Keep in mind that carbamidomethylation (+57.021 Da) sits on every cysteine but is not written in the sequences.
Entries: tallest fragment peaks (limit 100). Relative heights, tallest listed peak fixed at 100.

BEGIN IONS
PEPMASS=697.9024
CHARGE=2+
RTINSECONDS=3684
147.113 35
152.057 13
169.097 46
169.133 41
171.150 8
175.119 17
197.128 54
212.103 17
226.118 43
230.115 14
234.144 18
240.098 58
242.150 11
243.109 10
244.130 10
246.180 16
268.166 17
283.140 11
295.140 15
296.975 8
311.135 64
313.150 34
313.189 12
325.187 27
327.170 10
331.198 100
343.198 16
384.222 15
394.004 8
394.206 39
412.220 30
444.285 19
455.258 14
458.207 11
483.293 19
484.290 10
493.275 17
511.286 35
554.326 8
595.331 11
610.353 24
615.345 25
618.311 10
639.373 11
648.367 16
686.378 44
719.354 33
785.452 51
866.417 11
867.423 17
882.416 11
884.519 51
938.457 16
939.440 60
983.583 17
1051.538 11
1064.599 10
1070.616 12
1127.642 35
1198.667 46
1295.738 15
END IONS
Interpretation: VPAGSVVVAGNLPSK (0.99)
PTMs: none; Precursor error: -1.9 ppm; Bond coverage: 13 of 14; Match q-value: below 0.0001; Taxon: Cupriavidus metallidurans; Measured neutral mass: 1393.790 Da; Order not shown by the fragments: G10-N11
Labelled peaks:
ion	m/z
y1	147.11
int. PA	169.10
a2	169.13
b2	197.13
int. PAG	226.12
y2	234.14
int. AGN	243.11
int. GSV	244.13
b3	268.17
int. PAGS	313.15
y3-H2O	313.19
b4	325.19
y3	331.20
int. GSVV	343.20
y8-H2O++	384.22
b5-H2O	394.21
b5	412.22
y4	444.29
y10-H2O++	483.29
b6-H2O	493.28
b6	511.29
b7	610.35
y6	615.35
y14-H2O++	639.37
y14++	648.37
y7	686.38
y8	785.45
y9	884.52
y10	983.58
b12	1064.60
y11	1070.62
y12	1127.64
y13	1198.67
y14	1295.74

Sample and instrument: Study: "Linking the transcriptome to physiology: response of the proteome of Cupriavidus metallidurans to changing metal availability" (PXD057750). This sample is of Cupriavidus metallidurans CH34 origin. Sample details: medium: Tris-buffered mineral salt medium with sodium gluconate. Protein digestion was performed with trypsin. The spectra come from Orbitrap Exploris 480, and fragmentation was by HCD.